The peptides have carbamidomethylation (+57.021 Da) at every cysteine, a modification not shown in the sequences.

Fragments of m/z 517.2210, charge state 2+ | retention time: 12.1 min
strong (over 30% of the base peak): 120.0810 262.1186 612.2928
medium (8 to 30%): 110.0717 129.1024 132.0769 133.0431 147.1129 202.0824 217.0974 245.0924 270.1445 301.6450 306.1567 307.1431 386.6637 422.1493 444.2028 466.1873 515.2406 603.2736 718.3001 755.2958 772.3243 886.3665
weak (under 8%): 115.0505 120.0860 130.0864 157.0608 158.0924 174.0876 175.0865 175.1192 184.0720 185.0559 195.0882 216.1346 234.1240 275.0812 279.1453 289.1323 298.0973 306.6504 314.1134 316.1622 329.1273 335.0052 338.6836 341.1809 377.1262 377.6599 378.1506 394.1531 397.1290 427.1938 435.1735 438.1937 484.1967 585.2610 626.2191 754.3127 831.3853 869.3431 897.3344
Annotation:
- H immonium, 110.0717
- F immonium, 120.0810
- y1-H2O, 129.1024
- y1-NH3, 130.0864
- C(cam) immonium, 133.0431
- y1, 147.1129
- a2, 234.1240
- b2-NH3, 245.0924
- b2, 262.1186
- int NC, 275.0812
- y2-H2O, 289.1323
- int HC, 298.0973
- int PAH, 306.1567
- y5++, 306.6504
- y2, 307.1431
- int CPA, 329.1273
- y6-NH3++, 378.1506
- y6++, 386.6637
- a3, 394.1531
- b3, 422.1493
- y7-NH3++, 435.1735
- y3, 444.2028
- int CPAH, 466.1873
- y4, 515.2406
- y5, 612.2928
- y6-NH3, 755.2958
- y6, 772.3243
- y7-NH3, 869.3431
- y7, 886.3665
ID: FNCPAHCK
Conf.: firm
Lower-ranked matches: -
Precursor error: +0.5 ppm
Bond coverage: 7 of 7
Observed mass: 1032.427 Da
Order taken from the database: none

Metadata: The sample was taken from Xenopus laevis. Peptides were generated by digestion with trypsin. Acquired on Q Exactive HF-X with HCD.